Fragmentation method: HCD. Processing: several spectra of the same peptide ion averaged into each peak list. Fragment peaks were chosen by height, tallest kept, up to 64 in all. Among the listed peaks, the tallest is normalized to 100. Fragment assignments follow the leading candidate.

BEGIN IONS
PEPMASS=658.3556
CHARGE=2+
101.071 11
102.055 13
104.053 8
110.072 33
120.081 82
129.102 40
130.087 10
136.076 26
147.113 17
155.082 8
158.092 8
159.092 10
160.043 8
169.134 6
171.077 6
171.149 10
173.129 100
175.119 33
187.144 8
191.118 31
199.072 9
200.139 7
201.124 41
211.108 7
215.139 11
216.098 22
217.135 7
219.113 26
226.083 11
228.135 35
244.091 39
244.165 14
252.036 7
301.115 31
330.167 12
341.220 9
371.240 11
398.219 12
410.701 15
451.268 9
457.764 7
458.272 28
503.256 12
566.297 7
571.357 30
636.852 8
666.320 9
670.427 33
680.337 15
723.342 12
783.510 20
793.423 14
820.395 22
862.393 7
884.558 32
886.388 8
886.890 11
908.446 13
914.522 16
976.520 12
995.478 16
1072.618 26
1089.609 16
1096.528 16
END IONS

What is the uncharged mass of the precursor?
1314.697 Da, found by subtracting 1.00728 from the m/z and multiplying the difference by 2.

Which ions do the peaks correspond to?
102.06 [imm E], 104.05 [imm M], 158.09 [y1-NH3], 175.12 [y1], 216.10 [a2], 226.08 [b2-H2O], 244.09 [b2], 301.12 [b3], 371.24 [y3], 458.27 [y4], 571.36 [y5], 670.43 [y6], 783.51 [y7], 884.56 [y8], 1072.62 [y10]

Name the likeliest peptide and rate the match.
NEGMTLVLSPVR
Confidence: near certain

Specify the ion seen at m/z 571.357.
That peak, m/z 571.357, is y5: the last 5 residues (LSPVR), charge 1+.

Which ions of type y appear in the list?
y1, y3, y4, y5, y6, y7, y8 and y10.

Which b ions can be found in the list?
b2 and b3.